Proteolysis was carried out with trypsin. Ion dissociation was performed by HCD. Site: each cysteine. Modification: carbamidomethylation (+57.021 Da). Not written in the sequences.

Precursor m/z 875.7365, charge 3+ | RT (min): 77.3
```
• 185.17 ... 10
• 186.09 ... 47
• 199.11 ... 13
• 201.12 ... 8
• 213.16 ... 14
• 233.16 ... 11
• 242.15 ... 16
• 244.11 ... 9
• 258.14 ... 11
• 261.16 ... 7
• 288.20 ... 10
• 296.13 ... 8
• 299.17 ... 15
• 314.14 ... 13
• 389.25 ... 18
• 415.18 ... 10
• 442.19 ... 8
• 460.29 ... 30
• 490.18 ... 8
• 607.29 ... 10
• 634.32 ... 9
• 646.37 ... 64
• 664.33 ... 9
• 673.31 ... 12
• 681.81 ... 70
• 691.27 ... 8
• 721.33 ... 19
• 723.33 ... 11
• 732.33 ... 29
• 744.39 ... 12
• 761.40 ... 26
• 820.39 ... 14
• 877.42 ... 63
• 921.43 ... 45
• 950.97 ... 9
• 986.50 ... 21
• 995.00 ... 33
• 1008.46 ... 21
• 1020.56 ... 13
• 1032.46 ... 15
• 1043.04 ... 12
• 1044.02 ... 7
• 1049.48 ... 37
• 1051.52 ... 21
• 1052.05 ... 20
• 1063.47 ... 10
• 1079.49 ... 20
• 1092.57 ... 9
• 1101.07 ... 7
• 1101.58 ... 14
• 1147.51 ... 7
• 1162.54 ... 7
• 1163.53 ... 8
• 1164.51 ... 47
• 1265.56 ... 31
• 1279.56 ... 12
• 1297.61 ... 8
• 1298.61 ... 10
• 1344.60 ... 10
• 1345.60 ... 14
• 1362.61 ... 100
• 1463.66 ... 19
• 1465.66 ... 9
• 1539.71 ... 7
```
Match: GQLQFDMWGVTPTDQCDWATLR (confident, 99%)
Mods: only the fixed ones
Formula: C115H169N31O36S2
Monoisotopic mass: 2624.1788 Da
Mass error: +3.4 ppm
Explained intensity: 62%
Cleavages seen: 14 of 21
Neutral mass: 2624.188 Da
Order not fixed by the main ion series: G1-Q2, Q4-G9, L21-R22
Annotation:
- 288.20: y2
- 389.25: y3
- 460.29: y4
- 646.37: y5
- 761.40: y6
- 921.43: y7
- 1049.48: y8
- 1164.51: y9
- 1265.56: y10
- 1362.61: y11
- 681.81: y11^2
- 1463.66: y12
- 732.33: y12^2
- 186.09: b2
- 299.17: b3
- 1063.47: b9
- 1162.54: b10
- 1032.46: y8-17
- 1344.60: y11-18
- 723.33: y12-18^2
- 199.11: TP internal
- 201.12: VT internal
- 242.15: QL internal
- 244.11: WG internal
- 258.14: GVT internal
- 296.13: PTD-18 internal
- 314.14: PTD internal
- 415.18: TPTD internal
- 442.19: PTDQ internal
- 490.18: DMWG internal
- 1345.60: y11-18 13C
Probable second peptide in the scan: QGGLVQLPDRPHEQTNFAIVFAAMGVNMETAR (4+), giving y6 721.33, y8 877.42, y9 1008.46, y12 1297.61